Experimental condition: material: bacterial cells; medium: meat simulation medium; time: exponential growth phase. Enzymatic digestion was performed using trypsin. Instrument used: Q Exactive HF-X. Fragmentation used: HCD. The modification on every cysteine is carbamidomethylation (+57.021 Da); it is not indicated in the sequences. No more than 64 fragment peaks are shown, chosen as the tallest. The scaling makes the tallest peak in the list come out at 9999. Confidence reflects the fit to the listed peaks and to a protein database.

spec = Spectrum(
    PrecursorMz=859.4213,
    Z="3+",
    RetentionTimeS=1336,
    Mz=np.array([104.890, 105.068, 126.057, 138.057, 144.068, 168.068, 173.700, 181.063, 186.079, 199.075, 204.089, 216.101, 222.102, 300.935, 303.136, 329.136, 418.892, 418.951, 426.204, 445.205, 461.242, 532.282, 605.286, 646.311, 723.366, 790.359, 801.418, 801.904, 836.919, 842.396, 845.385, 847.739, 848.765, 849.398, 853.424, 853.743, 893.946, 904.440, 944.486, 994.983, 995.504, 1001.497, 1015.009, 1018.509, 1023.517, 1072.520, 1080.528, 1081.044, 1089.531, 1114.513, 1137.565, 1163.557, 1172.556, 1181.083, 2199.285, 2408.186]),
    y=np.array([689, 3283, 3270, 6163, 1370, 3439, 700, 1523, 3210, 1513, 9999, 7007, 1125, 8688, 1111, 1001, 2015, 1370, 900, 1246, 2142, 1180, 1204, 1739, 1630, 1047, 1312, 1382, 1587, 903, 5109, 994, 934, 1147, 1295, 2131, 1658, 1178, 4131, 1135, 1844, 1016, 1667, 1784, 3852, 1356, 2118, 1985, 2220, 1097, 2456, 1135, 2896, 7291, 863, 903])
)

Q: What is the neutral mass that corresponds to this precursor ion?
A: Taking the proton mass 1.00728 off the m/z and then multiplying by 3 gives 2575.242 Da.

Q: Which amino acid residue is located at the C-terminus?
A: Asparagine (N)

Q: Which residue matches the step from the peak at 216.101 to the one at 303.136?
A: The observed gap, 87.035, agrees with the residue mass of serine (S), 87.032.

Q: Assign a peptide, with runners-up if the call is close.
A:
1. SQSNNGTTNARPQTTGTGTTRPQSN, firm, 99%

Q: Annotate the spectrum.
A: b2-NH3 (199.08), b2 (216.10), b3 (303.14), y4 (445.21), y14^2 (723.37), b8 (790.36), y15^2 (801.42), y16^2 (836.92), parent-H2O^3 (853.42), parent-NH3^3 (853.74), y17^2 (893.95), y18^2 (944.49), y19^2 (994.98), y10-NH3 (1001.50), y20-NH3^2 (1015.01), y10 (1018.51), y20^2 (1023.52), y21^2 (1080.53), b11-NH3 (1114.51), y22^2 (1137.57), y23-NH3^2 (1172.56), y23^2 (1181.08)

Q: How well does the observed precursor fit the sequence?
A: Expected m/z 859.4063; deviation +17.4 ppm.

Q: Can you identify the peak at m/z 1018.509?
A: m/z 1018.509 = y10; the last 10 residues (GTGTTRPQSN), charge 1+.

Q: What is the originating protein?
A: Translation initiation factor IF-2 (infB, A0A5F0MBC6, Carnobacterium divergens), residues 137 to 161.